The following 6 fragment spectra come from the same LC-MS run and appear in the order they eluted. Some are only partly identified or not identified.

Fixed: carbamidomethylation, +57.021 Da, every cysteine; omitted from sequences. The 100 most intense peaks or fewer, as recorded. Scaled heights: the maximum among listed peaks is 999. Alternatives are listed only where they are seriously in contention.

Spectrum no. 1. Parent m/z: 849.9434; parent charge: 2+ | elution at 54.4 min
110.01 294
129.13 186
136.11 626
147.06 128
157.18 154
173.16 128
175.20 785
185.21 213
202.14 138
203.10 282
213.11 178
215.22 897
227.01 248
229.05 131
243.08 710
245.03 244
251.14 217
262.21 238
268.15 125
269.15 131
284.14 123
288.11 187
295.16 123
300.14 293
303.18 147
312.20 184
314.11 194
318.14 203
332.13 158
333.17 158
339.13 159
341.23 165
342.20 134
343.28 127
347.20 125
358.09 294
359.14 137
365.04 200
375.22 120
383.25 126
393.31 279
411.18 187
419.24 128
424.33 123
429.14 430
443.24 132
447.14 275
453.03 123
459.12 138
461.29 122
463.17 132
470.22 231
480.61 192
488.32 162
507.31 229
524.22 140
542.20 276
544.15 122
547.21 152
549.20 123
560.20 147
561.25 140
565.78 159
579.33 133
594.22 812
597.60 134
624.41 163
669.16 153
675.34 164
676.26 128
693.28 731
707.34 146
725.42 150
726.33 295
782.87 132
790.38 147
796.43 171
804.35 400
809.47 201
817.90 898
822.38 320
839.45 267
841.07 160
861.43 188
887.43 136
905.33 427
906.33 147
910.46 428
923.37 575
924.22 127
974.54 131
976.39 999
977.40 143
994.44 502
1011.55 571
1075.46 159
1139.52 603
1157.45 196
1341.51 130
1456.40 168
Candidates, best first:
  AMIGNHTAIGAIM[+15.9949]VQR [90%]
Mods: oxidation on M13
Labelled peaks: 175.20 -> y1, 303.18 -> y2, 549.20 -> y4, 790.38 -> y7, 974.54 -> y9, 1075.46 -> y10, 203.10 -> b2, 624.41 -> b6, 725.42 -> b7, 796.43 -> b8, 157.18 -> y1-H2O, 185.21 -> b2-H2O, 470.22 -> b5-NH3, 707.34 -> b7-H2O, 288.11 -> a3, 841.07 -> precursor-H2O++, 110.01 -> imm H

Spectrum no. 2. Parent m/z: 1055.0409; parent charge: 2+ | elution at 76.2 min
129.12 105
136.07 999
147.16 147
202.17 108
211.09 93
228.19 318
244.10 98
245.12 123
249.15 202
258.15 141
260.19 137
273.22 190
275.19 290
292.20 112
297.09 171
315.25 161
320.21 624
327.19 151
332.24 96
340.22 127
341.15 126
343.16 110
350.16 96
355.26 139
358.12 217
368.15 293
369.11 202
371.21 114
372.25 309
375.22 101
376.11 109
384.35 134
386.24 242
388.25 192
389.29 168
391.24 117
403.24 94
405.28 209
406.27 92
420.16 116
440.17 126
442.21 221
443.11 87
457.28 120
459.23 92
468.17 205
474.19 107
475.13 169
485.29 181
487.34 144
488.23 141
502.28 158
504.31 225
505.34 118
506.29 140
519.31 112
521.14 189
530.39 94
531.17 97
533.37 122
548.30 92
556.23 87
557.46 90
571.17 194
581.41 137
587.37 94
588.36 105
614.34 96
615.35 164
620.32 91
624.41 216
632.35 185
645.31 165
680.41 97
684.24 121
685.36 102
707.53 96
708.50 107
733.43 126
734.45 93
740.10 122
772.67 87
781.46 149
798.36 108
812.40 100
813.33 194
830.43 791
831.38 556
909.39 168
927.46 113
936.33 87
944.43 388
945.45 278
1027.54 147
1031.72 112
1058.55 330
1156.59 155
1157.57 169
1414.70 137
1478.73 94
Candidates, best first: none found

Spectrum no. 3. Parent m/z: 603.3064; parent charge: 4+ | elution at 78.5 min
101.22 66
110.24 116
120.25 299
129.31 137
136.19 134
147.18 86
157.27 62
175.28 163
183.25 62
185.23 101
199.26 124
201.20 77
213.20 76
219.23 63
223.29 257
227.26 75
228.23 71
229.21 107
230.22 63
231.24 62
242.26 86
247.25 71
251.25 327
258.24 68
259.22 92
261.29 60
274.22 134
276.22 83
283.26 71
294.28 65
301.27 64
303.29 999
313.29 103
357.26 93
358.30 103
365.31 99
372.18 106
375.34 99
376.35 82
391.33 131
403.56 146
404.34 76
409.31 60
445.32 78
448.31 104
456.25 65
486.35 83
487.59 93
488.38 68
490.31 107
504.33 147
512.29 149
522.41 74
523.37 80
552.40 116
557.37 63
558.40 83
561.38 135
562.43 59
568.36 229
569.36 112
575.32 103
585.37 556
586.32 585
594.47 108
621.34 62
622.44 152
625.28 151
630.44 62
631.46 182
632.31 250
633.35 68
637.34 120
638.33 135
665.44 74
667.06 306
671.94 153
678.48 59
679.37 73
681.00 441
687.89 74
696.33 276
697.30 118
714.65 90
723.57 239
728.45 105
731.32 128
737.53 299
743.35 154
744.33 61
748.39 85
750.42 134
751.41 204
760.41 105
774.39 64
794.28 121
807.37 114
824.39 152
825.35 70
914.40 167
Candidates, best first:
  HITTDYKDETGVLLQALM[+15.9949]AM[+15.9949]K [99%]
Mods: oxidation on M18 and oxidation on M20
Labelled peaks: 147.18 -> y1, 294.28 -> y2, 365.31 -> y3, 183.25 -> y3++, 512.29 -> y4, 625.28 -> y5, 696.33 -> y6, 824.39 -> y7, 575.32 -> y10++, 251.25 -> b2, 227.26 -> b4++, 568.36 -> b5, 731.32 -> b6, 552.40 -> b9++, 631.46 -> b11++, 681.00 -> b12++, 737.53 -> b13++, 679.37 -> y6-NH3, 807.37 -> y7-NH3, 136.19 -> imm Y, 569.36 -> b5 isotope, 697.30 -> y6 isotope, 825.35 -> y7 isotope

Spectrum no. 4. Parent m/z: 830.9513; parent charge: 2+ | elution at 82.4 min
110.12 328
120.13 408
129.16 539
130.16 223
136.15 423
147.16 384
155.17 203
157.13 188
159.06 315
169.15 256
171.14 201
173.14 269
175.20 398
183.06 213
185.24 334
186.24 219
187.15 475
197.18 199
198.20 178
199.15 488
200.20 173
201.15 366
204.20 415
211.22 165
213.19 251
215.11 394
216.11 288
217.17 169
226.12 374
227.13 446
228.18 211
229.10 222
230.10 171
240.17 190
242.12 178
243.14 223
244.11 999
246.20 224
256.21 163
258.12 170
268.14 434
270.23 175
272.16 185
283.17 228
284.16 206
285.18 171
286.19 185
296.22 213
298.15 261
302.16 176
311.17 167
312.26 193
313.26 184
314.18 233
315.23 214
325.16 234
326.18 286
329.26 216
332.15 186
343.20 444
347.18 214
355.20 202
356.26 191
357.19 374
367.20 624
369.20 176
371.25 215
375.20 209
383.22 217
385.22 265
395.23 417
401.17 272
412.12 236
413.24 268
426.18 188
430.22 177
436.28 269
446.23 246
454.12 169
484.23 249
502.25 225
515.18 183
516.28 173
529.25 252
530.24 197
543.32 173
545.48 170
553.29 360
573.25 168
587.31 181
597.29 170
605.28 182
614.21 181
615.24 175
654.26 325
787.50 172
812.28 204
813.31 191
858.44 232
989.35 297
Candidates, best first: not identified

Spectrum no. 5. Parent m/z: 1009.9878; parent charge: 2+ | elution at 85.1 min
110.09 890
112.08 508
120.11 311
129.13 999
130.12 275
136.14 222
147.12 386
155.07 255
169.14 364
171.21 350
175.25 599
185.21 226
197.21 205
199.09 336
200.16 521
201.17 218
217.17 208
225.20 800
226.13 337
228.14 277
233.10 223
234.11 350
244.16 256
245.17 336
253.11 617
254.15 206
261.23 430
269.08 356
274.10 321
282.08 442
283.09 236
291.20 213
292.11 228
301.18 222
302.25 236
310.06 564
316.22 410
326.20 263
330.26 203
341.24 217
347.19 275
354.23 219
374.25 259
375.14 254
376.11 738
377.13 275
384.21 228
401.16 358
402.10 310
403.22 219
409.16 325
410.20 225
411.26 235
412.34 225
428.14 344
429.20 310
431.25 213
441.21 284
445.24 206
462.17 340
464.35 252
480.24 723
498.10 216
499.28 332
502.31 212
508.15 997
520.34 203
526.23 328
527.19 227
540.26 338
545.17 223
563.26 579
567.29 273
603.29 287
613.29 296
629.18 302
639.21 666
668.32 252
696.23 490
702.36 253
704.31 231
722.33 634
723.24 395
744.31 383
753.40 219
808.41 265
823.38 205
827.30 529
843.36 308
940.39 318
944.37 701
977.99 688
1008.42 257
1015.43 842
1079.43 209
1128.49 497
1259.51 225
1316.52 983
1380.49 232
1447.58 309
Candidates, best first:
  VVGDHMGMLATVMNGLAM[+15.9949]R [70%]
  VVGDHMGMLATVM[+15.9949]NGLAMR [25%]
Too few site-determining ions to place the modification firmly.
Labelled peaks (top candidate): 563.26 -> y5, 808.41 -> y7, 1079.43 -> y10, 540.26 -> y10++, 1380.49 -> y13, 199.09 -> b2, 508.15 -> b5, 639.21 -> b6, 696.23 -> b7, 827.30 -> b8, 940.39 -> b9, 545.17 -> y5-H2O, 171.21 -> a2, 228.14 -> a3, 480.24 -> a5, 668.32 -> a7, 110.09 -> imm H

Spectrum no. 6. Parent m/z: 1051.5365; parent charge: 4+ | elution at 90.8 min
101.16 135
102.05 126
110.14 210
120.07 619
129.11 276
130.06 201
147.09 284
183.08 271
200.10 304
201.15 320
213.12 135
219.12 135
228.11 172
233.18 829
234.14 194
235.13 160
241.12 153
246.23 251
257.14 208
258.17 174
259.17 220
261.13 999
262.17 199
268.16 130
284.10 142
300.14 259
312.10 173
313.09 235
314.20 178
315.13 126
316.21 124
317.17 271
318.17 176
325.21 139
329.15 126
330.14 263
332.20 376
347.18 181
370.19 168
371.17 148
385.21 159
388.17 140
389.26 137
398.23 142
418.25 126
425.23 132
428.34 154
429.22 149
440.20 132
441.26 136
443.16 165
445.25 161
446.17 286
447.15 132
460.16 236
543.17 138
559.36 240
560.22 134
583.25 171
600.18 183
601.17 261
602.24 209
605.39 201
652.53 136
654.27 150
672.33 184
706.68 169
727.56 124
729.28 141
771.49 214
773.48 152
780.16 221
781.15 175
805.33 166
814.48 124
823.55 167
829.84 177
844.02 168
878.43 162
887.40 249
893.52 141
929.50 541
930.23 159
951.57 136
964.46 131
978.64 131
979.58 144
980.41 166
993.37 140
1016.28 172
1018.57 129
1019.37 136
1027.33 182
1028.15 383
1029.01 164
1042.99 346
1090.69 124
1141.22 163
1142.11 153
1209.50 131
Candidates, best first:
  LFAQGATLDLTHPHVM[+15.9949]GILNVTPDSFSDGGAHNTLIEAVK [99%]
Mods: oxidation on M16
Labelled peaks: 147.09 -> y1, 246.23 -> y2, 317.17 -> y3, 446.17 -> y4, 559.36 -> y5, 773.48 -> y7, 887.40 -> y8, 823.55 -> y16++, 929.50 -> y18++, 261.13 -> b2, 332.20 -> b3, 460.16 -> b4, 129.11 -> y1-H2O, 228.11 -> y2-H2O, 300.14 -> y3-NH3, 443.16 -> b4-NH3, 233.18 -> a2, 672.33 -> y6 or b7-NH3, 110.14 -> imm H, 120.07 -> imm F

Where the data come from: Species of origin: Salmonella phage SPN3US. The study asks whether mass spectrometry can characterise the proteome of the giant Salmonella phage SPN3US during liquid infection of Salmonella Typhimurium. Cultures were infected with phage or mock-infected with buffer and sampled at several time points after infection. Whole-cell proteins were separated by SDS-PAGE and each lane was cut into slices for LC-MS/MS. Sample conditions: material: cells; medium: M9CA medium with glucose. The protease here was trypsin. Spectra from Orbitrap Fusion Lumos. Fragment masses are of low resolution, good to about 0.5 m/z.